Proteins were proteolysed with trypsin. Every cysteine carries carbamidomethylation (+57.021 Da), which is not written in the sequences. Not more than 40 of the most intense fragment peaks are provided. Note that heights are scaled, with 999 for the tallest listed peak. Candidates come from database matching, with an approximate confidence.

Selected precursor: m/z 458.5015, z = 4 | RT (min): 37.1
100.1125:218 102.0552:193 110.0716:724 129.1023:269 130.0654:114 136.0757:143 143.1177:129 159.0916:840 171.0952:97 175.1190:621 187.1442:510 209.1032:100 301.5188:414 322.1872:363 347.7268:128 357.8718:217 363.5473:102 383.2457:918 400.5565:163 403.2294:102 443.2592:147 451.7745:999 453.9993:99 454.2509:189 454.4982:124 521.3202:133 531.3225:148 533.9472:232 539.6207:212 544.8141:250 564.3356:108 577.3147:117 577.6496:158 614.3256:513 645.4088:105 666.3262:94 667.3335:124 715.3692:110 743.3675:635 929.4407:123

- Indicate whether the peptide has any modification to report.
  No, there is none to report.

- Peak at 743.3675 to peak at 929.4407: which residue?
  Here the gap is 186.0732, a match for tryptophan (W) with its residue mass of 186.0793.

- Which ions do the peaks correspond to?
  175.1190: y1 | 347.7268: y5++ | 383.2457: y6++ | 451.7745: y7++ | 301.5188: y7+++ | 544.8141: y8++ | 363.5473: y8+++ | 539.6207: y12+++ | 577.3147: y13+++ | 614.3256: b5 | 743.3675: b6 | 929.4407: b7 | 564.3356: y4-NH3 | 443.2592: y7-NH3++ | 187.1442: a2 | 715.3692: a6 | 453.9993: parent-H2O++++ | 209.1032: int. HA | 322.1872: int. HAL | 102.0552: immonium E | 110.0716: immonium H | 159.0916: immonium W | 454.2509: parent-H2O++++ isotope | 454.4982: parent-H2O++++ 2nd isotope | 577.6496: y13+++ isotope

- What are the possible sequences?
  TIRQDEWHALHLRR, probability 0.99

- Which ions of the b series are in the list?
  b5, b6 and b7.

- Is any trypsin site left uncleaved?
  2; cleavage was missed after R3 and R13.

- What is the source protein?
  Transmembrane protein 178B (Tmem178b, A0A5F8MQ13, Mus musculus), residues 156 to 169.

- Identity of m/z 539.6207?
  The signal at m/z 539.6207 is annotated y12+++: the last 12 residues (RQDEWHALHLRR), charge 3+.